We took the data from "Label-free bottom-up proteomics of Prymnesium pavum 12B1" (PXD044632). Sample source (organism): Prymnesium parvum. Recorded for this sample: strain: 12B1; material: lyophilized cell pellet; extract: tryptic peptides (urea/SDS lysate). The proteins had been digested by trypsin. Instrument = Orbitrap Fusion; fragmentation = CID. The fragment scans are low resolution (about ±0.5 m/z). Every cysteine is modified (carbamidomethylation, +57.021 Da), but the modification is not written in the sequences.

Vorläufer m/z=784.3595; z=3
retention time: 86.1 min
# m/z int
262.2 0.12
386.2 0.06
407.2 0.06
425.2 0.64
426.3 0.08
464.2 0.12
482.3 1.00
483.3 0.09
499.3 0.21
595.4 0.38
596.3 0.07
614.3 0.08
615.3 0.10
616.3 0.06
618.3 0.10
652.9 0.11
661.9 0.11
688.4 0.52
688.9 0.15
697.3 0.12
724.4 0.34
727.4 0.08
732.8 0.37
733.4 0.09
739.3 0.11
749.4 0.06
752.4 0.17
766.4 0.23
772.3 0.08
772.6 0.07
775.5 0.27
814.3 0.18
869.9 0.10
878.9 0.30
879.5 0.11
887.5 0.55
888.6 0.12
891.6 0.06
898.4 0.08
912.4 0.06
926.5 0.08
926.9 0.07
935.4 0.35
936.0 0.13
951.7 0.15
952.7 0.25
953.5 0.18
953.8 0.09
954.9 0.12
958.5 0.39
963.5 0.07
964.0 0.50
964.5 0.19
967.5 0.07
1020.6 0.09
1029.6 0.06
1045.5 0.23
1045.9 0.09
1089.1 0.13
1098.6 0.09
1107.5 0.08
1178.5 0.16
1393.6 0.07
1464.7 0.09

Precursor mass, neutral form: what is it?
First m/z − 1.00728, then × 3: 2350.057 Da.

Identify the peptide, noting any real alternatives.
ISAQVDYNTDAGSAAYELGYSR
Estimated probability: 0.99

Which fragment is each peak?
262.2 → y2+
407.2 → y3-H2O+
425.2 → y3+
426.3 → y3+ iso1
464.2 → y4-H2O+
482.3 → y4+
483.3 → y4+ iso1
499.3 → b5+
595.4 → y5+
614.3 → b6+
618.3 → b12++
652.9 → b13-H2O++
661.9 → b13++
688.4 → b14-H2O++
697.3 → b14++
724.4 → y6+
732.8 → b15++
749.4 → a7+
814.3 → b16++
869.9 → y16++ or b17-H2O++
878.9 → b17++
887.5 → y7+
888.6 → y7+ iso1
891.6 → b8+
926.5 → b18-H2O++
935.4 → b18++
954.9 → b19-H2O++
958.5 → y8+
964.0 → b19++
967.5 → y18-H2O++
1029.6 → y9+
1045.5 → b20++
1089.1 → b21++
1098.6 → y10-H2O+
1107.5 → b10+
1178.5 → b11+
1393.6 → b14+
1464.7 → b15+